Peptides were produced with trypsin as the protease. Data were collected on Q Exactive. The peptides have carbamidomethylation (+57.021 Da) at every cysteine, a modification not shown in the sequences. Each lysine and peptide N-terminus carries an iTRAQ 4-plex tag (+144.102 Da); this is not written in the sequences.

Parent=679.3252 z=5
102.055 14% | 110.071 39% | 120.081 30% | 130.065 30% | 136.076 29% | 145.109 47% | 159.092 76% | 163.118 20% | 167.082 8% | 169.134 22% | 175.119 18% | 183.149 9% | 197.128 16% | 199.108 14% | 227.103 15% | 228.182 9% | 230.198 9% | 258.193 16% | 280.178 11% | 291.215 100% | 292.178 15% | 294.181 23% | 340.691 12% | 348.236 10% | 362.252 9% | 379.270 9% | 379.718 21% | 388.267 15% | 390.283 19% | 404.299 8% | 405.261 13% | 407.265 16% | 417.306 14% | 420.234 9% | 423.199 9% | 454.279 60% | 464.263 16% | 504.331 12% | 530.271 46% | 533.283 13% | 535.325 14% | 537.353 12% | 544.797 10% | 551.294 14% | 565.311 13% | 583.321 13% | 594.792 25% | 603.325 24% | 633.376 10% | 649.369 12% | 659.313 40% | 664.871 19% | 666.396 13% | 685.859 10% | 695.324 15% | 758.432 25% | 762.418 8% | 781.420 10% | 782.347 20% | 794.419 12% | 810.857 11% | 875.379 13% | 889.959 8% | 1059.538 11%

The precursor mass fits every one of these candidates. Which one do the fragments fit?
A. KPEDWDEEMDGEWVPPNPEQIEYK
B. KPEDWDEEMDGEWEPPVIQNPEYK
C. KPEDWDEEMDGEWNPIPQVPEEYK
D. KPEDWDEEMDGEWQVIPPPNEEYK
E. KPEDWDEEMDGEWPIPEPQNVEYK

The peptide is KPEDWDEEMDGEWEPPVIQNPEYK (B). Matching b and y ions: 13 for A, 16 for B, 13 for C, 13 for D and 13 for E.

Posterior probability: 0.99
Marked peaks: [(102.06, "imm. E"), (136.08, "imm. Y"), (145.11, "intact tag"), (159.09, "imm. W"), (169.13, "PV-CO internal"), (197.13, "PV internal"), (199.11, "PE-CO internal"), (227.10, "PE internal"), (291.22, "y1"), (294.18, "PPV internal"), (340.69, "y4++"), (379.72, "b4++"), (407.27, "PPVI internal"), (417.31, "b1"), (454.28, "y2"), (530.27, "b6++"), (535.33, "PPVIQ internal"), (565.31, "y3-H2O"), (583.32, "y3"), (594.79, "b7++"), (649.37, "PPVIQN internal"), (659.31, "b8++"), (664.87, "y10++"), (758.43, "b4"), (782.35, "b10++"), (794.42, "y5"), (810.86, "b11++"), (875.38, "b12++"), (1059.54, "b6")]